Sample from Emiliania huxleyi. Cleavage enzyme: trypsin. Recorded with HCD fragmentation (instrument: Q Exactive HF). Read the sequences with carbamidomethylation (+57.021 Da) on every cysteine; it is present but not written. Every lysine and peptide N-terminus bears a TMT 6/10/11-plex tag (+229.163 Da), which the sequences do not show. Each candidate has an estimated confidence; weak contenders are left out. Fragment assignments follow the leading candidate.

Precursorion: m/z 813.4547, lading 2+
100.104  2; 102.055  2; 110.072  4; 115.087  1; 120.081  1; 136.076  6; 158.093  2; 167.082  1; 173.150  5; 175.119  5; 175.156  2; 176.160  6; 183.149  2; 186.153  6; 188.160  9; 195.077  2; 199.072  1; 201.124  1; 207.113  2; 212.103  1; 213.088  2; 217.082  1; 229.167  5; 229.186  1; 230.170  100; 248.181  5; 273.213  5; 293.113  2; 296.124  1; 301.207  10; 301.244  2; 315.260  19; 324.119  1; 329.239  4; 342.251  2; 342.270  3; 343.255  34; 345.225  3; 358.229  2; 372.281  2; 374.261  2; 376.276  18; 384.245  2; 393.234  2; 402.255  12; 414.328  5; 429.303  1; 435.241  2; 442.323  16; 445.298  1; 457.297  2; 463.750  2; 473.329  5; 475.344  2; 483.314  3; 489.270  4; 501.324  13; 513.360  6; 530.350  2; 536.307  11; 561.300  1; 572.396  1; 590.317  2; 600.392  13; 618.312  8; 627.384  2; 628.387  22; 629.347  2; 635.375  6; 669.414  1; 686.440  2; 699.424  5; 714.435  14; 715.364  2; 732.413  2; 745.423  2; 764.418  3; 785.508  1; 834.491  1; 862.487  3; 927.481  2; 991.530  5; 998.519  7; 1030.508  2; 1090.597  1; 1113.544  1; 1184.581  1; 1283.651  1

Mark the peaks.
mz,ion
230.17,tag ion
343.26,b1
628.39,b4
315.26,a1
376.28,y1
442.32,b2
600.39,a4
536.31,y2
998.52,y6
635.38,y3
136.08,Imm-Y
513.36,b3
991.53,b7
699.42,b5
414.33,a2
862.49,b6
764.42,y4
927.48,y5
102.06,Imm-E
1184.58,y8
834.49,a6
1090.60,b8
1113.54,y7
1283.65,y9

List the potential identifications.
LVADAYEVCK, confident, 99%

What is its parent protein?
ATP-dependent metalloprotease FtsH (EMIHUDRAFT_416950, R1BCR3), residues 606 to 615.

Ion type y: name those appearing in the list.
y1, y2, y3, y4, y5, y6, y7, y8 and y9.

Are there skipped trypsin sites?
None were missed.

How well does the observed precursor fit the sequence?
Theoretical m/z = 813.4523, thus error = +3.0 ppm.